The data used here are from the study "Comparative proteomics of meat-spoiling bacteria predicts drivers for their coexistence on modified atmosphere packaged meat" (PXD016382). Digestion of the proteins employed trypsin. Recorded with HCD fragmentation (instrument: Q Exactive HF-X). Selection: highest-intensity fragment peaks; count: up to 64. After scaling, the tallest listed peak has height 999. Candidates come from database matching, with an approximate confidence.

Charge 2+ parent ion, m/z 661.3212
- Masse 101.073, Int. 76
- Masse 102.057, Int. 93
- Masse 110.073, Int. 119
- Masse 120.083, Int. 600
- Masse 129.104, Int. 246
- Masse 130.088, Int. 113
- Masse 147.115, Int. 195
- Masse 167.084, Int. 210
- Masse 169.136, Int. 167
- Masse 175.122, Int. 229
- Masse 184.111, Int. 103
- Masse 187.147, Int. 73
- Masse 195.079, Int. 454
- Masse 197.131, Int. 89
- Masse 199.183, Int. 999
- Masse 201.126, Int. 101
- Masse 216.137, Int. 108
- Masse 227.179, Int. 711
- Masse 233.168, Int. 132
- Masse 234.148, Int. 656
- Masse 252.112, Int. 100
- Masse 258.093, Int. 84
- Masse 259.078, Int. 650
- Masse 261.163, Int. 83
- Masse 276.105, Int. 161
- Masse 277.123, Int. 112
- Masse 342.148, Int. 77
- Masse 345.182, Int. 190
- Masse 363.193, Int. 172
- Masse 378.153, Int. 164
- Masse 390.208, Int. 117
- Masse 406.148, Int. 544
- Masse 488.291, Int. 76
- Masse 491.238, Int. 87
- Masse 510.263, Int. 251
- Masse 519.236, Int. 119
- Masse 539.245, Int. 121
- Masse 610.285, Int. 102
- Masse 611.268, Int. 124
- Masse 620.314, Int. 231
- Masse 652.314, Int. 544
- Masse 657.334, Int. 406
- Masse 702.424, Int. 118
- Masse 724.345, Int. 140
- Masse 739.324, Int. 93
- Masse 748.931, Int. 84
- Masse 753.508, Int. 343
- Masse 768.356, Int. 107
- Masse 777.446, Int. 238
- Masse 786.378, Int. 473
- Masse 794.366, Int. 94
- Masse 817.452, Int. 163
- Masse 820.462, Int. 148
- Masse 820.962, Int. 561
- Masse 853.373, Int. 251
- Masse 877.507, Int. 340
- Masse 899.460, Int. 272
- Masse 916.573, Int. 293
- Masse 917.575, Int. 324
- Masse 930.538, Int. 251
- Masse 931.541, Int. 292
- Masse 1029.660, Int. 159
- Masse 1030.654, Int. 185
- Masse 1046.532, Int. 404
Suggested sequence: QM(ox)FLEFFESK
Confidence in the match: very strong, 99%
Also possible: none
Modifications: oxidation on M2
Mass error: +16.5 ppm
Bond coverage: 8 of 9
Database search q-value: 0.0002
From protein: Alanine--tRNA ligase (alaS, A0A1D2KAI1)
Residues: 11-20
Organism: Brochothrix thermosphacta
Stretches of unproven order: Q1-M2
Peaks accounted for:
- Masse 101.073, Int. 76 (a1)
- Masse 102.057, Int. 93 (imm E)
- Masse 110.073, Int. 119 (?)
- Masse 120.083, Int. 600 (imm F)
- Masse 129.104, Int. 246 (y1-18)
- Masse 130.088, Int. 113 (y1-17)
- Masse 147.115, Int. 195 (y1)
- Masse 167.084, Int. 210 (?)
- Masse 169.136, Int. 167 (?)
- Masse 175.122, Int. 229 (?)
- Masse 184.111, Int. 103 (?)
- Masse 187.147, Int. 73 (?)
- Masse 195.079, Int. 454 (?)
- Masse 197.131, Int. 89 (?)
- Masse 199.183, Int. 999 (?)
- Masse 201.126, Int. 101 (?)
- Masse 216.137, Int. 108 (y2-18)
- Masse 227.179, Int. 711 (?)
- Masse 233.168, Int. 132 (internal FL-28)
- Masse 234.148, Int. 656 (y2)
- Masse 252.112, Int. 100 (?)
- Masse 258.093, Int. 84 (b2-18)
- Masse 259.078, Int. 650 (b2-17)
- Masse 261.163, Int. 83 (internal FL)
- Masse 276.105, Int. 161 (b2)
- Masse 277.123, Int. 112 (internal EF)
- Masse 342.148, Int. 77 (?)
- Masse 345.182, Int. 190 (y3-18)
- Masse 363.193, Int. 172 (y3)
- Masse 378.153, Int. 164 (?)
- Masse 390.208, Int. 117 (internal FLE)
- Masse 406.148, Int. 544 (b3-17)
- Masse 488.291, Int. 76 (?)
- Masse 491.238, Int. 87 (?)
- Masse 510.263, Int. 251 (y4)
- Masse 519.236, Int. 119 (b4-17)
- Masse 539.245, Int. 121 (?)
- Masse 610.285, Int. 102 (?)
- Masse 611.268, Int. 124 (?)
- Masse 620.314, Int. 231 (?)
- Masse 652.314, Int. 544 (prec-18^2)
- Masse 657.334, Int. 406 (y5)
- Masse 702.424, Int. 118 (?)
- Masse 724.345, Int. 140 (?)
- Masse 739.324, Int. 93 (?)
- Masse 748.931, Int. 84 (?)
- Masse 753.508, Int. 343 (?)
- Masse 768.356, Int. 107 (?)
- Masse 777.446, Int. 238 (?)
- Masse 786.378, Int. 473 (y6)
- Masse 794.366, Int. 94 (b6-18)
- Masse 817.452, Int. 163 (?)
- Masse 820.462, Int. 148 (?)
- Masse 820.962, Int. 561 (?)
- Masse 853.373, Int. 251 (?)
- Masse 877.507, Int. 340 (?)
- Masse 899.460, Int. 272 (y7)
- Masse 916.573, Int. 293 (?)
- Masse 917.575, Int. 324 (?)
- Masse 930.538, Int. 251 (?)
- Masse 931.541, Int. 292 (?)
- Masse 1029.660, Int. 159 (?)
- Masse 1030.654, Int. 185 (?)
- Masse 1046.532, Int. 404 (y8)